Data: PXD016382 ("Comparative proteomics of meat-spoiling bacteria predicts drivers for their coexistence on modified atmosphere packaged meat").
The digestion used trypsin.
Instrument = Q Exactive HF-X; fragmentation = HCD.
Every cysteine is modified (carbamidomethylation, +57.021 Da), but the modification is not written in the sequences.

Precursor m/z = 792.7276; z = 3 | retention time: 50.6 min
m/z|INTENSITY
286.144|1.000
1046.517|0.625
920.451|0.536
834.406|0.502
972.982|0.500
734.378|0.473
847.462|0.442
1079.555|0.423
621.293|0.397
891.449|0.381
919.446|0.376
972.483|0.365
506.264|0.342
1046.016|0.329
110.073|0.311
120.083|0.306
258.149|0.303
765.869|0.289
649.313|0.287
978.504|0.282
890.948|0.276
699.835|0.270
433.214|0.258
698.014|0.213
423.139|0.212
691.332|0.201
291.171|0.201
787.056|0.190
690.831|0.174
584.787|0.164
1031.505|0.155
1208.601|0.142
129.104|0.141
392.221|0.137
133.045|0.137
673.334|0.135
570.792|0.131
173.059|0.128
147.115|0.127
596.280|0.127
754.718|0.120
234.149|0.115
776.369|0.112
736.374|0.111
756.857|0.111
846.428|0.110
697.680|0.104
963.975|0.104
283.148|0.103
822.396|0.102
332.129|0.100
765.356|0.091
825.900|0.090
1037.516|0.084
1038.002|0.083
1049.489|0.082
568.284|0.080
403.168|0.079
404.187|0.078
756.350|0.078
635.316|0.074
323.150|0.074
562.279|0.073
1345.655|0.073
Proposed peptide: DGLFYLHGQHETMLLDNTGSK
Chance of being right: 99%
Theoretical neutral mass: 2375.1216 Da; Error: +16.6 ppm; Bonds covered: 18 of 20; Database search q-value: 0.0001; Protein match: Monooxygenase (BTBSAS_90075, A0A1D2KYR8); Measured neutral mass: 2375.161 Da; Order taken from the database: D1-G2, G8-Q9
Fragment annotation: 110.073 is H immonium, 120.083 is F immonium, 129.104 is y1-H2O, 147.115 is y1, 173.059 is b2, 234.149 is y2, 258.149 is a3, 286.144 is b3, 291.171 is y3, 323.150 is internal-HGQ, 392.221 is y4, 433.214 is b4, 506.264 is y5, 568.284 is a5, 584.787 is b10++, 596.280 is b5, 621.293 is y6, 649.313 is b11++, 673.334 is y12++, 690.831 is b12-H2O++, 691.332 is b12-H2O++ isotope, 697.680 is y18+++, 698.014 is y18+++ isotope, 699.835 is b12++, 734.378 is y7, 756.350 is b13-H2O++, 756.857 is b13-H2O++ isotope, 765.356 is b13++, 765.869 is y14++, 787.056 is precursor-NH3+++, 825.900 is y15-NH3++, 834.406 is y15++, 846.428 is b7, 847.462 is y8, 890.948 is y16++, 891.449 is y16++ isotope, 963.975 is y17-NH3++, 972.483 is y17++, 972.982 is y17++ isotope, 978.504 is y9, 1031.505 is b9, 1046.016 is y18++, 1046.517 is y18++ isotope, 1079.555 is y10, 1208.601 is y11, 1345.655 is y12